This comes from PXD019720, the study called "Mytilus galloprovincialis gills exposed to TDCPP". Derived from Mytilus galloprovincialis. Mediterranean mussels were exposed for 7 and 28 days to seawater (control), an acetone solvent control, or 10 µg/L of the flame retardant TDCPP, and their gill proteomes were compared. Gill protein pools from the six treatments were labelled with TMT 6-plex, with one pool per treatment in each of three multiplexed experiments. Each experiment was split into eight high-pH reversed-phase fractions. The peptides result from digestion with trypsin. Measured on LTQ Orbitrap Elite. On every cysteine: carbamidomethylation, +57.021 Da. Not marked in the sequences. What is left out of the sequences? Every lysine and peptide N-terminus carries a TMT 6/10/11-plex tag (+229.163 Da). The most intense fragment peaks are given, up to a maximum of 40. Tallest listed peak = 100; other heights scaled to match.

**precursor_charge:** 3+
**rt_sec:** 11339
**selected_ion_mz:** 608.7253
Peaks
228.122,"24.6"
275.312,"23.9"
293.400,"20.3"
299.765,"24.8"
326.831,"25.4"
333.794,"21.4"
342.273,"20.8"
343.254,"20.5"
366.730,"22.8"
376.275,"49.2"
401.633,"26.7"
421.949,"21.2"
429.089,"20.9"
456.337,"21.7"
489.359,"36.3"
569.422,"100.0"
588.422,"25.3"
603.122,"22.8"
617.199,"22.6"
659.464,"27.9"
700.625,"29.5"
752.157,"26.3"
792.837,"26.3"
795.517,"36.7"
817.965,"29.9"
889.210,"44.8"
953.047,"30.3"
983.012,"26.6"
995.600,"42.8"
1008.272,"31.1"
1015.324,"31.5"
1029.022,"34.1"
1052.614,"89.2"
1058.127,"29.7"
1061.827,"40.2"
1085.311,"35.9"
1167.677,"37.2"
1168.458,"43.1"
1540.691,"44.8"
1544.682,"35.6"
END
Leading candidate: IIIPEEAGLAVLK - likely, 80%; alternatively LIIPEEAGLAVLK - long shot, 20%
The sequence fits with Ile and with Leu.
Measured neutral mass: 1823.154 Da
Assigned peaks under the best match: b1 343.254, y1 376.275, b2 456.337, y2 489.359, b3 569.422, y3 588.422, y4 659.464, b5 795.517, b7 995.600, b8 1052.614